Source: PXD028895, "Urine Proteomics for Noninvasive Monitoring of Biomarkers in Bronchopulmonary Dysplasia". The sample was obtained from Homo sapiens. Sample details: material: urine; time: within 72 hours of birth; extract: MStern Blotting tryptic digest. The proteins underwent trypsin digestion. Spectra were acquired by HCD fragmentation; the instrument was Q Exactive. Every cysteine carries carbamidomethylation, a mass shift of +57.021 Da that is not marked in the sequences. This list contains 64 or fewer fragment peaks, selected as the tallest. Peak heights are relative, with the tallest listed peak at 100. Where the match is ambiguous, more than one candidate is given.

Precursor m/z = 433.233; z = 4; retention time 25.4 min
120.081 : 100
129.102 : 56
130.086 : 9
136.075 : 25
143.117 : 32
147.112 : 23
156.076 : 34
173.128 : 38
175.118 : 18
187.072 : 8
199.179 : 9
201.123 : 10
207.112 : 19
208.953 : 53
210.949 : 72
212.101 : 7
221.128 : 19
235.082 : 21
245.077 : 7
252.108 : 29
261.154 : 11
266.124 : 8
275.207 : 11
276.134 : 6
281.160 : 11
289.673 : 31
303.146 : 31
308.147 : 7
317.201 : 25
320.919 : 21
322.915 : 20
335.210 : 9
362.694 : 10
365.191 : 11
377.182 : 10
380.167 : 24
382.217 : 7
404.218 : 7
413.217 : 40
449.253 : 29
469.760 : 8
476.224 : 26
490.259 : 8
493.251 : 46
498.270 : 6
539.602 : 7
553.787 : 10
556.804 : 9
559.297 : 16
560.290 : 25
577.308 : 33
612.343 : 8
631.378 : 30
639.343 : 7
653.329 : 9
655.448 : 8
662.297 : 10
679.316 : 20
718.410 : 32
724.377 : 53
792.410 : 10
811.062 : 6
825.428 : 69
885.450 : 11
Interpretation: LNHQLEGLTFQMK(+43.01)K, 60% / something unlisted, 40%
Interpreted peaks: 120.081 -> Imm-F | 825.428 -> y6 | 129.102 -> y1-18 | 724.377 -> y5 | 493.251 -> b4 | 413.217 -> y6(2+) | 577.308 -> y4 | 449.253 -> y3 | 476.224 -> b4-17 | 560.290 -> y4-17 | 380.167 -> int. NHQ | 147.112 -> y1 | 365.191 -> b3 | 377.182 -> int. TFQ | 553.787 -> y9-18(2+) | 362.694 -> y5(2+) | 130.086 -> y1-17 | 469.760 -> y7(2+) | 498.270 -> y8(2+)